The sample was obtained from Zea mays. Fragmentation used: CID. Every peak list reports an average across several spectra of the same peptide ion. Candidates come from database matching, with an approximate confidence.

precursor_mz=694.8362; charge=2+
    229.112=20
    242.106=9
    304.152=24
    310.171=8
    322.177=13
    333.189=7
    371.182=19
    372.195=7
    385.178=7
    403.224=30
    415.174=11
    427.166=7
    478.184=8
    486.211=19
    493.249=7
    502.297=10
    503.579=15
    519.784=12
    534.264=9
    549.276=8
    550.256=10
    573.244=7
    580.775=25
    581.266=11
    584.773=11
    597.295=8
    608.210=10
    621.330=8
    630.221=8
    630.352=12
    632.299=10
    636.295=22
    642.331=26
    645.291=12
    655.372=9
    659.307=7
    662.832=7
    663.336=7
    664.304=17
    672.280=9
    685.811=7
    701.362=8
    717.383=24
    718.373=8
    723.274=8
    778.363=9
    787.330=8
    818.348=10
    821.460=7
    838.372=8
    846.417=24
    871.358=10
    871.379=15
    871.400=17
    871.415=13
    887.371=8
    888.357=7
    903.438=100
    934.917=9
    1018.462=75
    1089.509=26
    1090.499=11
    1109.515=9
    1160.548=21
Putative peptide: VEAADGESQVVER (confidence 99%)
Modifications: none; Elemental formula: C56H93N17O24; Theoretical neutral mass: 1387.6579 Da; Stretches of unproven order: E12-R13
Peak labels:
    229.112=20 [b2]
    242.106=9 [unassigned]
    304.152=24 [y2]
    310.171=8 [unassigned]
    322.177=13 [unassigned]
    333.189=7 [unassigned]
    371.182=19 [b4]
    372.195=7 [unassigned]
    385.178=7 [unassigned]
    403.224=30 [y3]
    415.174=11 [unassigned]
    427.166=7 [unassigned]
    478.184=8 [unassigned]
    486.211=19 [b5]
    493.249=7 [unassigned]
    502.297=10 [y4]
    503.579=15 [unassigned]
    519.784=12 [unassigned]
    534.264=9 [unassigned]
    549.276=8 [unassigned]
    550.256=10 [unassigned]
    573.244=7 [unassigned]
    580.775=25 [y11++]
    581.266=11 [unassigned]
    584.773=11 [unassigned]
    597.295=8 [unassigned]
    608.210=10 [unassigned]
    621.330=8 [unassigned]
    630.221=8 [unassigned]
    630.352=12 [y5]
    632.299=10 [unassigned]
    636.295=22 [y12-H2O++]
    642.331=26 [unassigned]
    645.291=12 [y12++]
    655.372=9 [unassigned]
    659.307=7 [unassigned]
    662.832=7 [unassigned]
    663.336=7 [unassigned]
    664.304=17 [unassigned]
    672.280=9 [b7]
    685.811=7 [prec-H2O++]
    701.362=8 [unassigned]
    717.383=24 [y6]
    718.373=8 [unassigned]
    723.274=8 [unassigned]
    778.363=9 [unassigned]
    787.330=8 [unassigned]
    818.348=10 [unassigned]
    821.460=7 [unassigned]
    838.372=8 [unassigned]
    846.417=24 [y7]
    871.358=10 [unassigned]
    871.379=15 [unassigned]
    871.400=17 [unassigned]
    871.415=13 [unassigned]
    887.371=8 [b9]
    888.357=7 [unassigned]
    903.438=100 [y8]
    934.917=9 [unassigned]
    1018.462=75 [y9]
    1089.509=26 [y10]
    1090.499=11 [y10 isotope]
    1109.515=9 [unassigned]
    1160.548=21 [y11]